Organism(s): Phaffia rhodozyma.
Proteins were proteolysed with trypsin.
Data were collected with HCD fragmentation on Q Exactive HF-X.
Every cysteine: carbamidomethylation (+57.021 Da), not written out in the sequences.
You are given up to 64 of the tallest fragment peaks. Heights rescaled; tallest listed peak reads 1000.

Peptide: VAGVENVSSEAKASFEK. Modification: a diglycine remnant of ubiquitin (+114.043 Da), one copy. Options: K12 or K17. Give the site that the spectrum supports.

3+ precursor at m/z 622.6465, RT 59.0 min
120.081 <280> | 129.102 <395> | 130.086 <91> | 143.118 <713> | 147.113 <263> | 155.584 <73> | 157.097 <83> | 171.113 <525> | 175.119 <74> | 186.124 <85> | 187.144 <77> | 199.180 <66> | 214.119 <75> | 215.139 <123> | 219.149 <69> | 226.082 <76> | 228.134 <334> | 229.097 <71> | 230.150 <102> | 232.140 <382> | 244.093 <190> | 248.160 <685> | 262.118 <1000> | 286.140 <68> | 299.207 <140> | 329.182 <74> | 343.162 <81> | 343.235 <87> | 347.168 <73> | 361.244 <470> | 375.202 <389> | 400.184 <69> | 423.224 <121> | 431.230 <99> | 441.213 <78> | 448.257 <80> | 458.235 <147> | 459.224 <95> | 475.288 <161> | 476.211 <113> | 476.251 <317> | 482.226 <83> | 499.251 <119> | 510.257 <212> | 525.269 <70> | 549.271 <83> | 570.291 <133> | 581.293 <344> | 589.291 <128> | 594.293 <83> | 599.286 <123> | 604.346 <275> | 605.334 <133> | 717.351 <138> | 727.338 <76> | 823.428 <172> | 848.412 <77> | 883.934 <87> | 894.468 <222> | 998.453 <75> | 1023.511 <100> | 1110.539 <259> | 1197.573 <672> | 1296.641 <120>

It is K12, and not K17, that fits y1 at 147.113, y4 at 510.257 and y5 at 581.293. The modification is located at K12, i.e. VAGVENVSSEAK(+114.04)ASFEK.

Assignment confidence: near certain
Matched peaks:
143.118,a2
1197.573,y10
171.113,b2
129.102,y1-H2O
581.293,y5
228.134,b3
120.081,imm F
147.113,y1
1110.539,y9
894.468,y7
510.257,y4
823.428,y6
570.291,b6
599.286,y10^2
423.224,y3
1296.641,y11
1023.511,y8
130.086,y1-NH3
883.934,y16^2
343.162,VEN internal
848.412,y15^2
400.184,GVEN internal
286.140,GVE internal